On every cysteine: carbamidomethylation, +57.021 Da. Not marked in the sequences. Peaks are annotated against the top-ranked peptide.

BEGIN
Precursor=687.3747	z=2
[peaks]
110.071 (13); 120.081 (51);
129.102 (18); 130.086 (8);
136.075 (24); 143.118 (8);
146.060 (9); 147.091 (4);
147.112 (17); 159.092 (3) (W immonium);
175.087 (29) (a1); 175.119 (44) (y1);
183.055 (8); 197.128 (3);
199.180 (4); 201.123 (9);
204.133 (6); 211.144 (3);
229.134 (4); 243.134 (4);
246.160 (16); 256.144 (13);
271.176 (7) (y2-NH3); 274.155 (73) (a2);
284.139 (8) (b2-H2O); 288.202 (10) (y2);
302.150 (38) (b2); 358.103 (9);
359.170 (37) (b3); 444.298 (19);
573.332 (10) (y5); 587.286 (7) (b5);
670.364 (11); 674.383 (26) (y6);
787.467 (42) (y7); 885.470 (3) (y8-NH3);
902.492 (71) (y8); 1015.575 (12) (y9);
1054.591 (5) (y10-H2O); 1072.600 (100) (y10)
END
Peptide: W[Oxidation]VGLDLTEGVLR
Estimated probability: 0.75
Neutral mass: 1372.735 Da

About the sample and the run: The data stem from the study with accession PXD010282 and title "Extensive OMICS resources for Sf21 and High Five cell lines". Organisms in this study: Spodoptera frugiperda and Trichoplusia ni. Protease: trypsin. Fragment peaks have been charge-reduced to 1+ wherever their charge could be determined.